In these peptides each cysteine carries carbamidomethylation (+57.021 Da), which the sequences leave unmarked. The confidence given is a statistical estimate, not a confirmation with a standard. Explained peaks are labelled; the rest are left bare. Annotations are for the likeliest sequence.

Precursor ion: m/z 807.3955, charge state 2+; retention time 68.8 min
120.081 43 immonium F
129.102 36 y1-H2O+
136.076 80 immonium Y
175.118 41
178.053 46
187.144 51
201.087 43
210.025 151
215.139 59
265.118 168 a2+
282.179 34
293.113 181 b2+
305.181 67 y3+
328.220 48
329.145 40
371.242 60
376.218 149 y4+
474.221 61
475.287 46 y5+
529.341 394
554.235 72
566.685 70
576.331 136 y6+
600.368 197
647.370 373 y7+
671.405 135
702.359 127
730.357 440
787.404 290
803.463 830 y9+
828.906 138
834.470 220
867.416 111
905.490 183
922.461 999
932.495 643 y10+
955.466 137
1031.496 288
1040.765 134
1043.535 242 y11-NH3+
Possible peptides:
1) YEFNQEGVATVAGTK [0.99]
PTMs: none
Precursor error: +1.9 ppm
Organism: Chlamydomonas reinhardtii
Residues whose order the peaks leave open: Y1-E2, F3-Q5, G7-V8, G13-K15

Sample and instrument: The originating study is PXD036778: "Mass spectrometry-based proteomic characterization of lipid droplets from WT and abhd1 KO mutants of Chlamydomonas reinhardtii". The material is from Chlamydomonas reinhardtii. Recorded for this sample: material: isolated lipid droplets; treatment: nitrogen starvation; genotype: abhd1-2 knockout. Digestion of the proteins employed trypsin. Instrument used: Q Exactive HF.